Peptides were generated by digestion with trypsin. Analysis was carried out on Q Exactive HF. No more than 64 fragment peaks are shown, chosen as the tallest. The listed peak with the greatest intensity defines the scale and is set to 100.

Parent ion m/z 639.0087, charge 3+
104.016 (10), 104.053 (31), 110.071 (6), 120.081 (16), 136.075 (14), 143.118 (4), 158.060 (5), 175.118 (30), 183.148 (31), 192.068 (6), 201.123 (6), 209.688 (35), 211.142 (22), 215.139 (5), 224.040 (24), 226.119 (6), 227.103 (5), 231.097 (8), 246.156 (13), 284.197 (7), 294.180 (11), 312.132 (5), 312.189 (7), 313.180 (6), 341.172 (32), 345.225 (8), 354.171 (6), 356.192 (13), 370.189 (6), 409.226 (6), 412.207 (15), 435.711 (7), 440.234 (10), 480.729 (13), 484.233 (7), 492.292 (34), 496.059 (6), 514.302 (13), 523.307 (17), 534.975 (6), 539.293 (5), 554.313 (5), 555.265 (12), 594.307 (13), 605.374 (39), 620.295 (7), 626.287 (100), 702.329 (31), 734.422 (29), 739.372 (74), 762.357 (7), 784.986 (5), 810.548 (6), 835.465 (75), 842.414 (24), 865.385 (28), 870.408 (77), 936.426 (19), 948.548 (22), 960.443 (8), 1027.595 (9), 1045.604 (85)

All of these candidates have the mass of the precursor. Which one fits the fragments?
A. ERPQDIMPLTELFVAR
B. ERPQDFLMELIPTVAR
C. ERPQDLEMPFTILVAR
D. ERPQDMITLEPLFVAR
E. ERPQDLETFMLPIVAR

Option: A; peptide: ERPQDIMPLTELFVAR.

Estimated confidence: confident
Peak labels: 104.05 imm M, 120.08 imm F, 175.12 y1, 183.15 internal-PL-CO, 211.14 internal-PL, 215.14 internal-LT, 226.12 internal-PQ, 231.10 internal-TE, 246.16 y2, 294.18 internal-PLT-H2O, 312.19 internal-PLT, 345.23 y3, 370.19 b6²⁺, 409.23 y7-H2O²⁺, 435.71 b7²⁺, 484.23 b8²⁺, 492.29 y4, 514.30 y9-H2O²⁺, 523.31 y9²⁺, 554.31 internal-PLTEL, 605.37 y5, 626.29 b5, 734.42 y6, 739.37 b6, 835.47 y7, 842.41 a7, 870.41 b7, 948.55 y8, 1027.60 y9-H2O, 1045.60 y9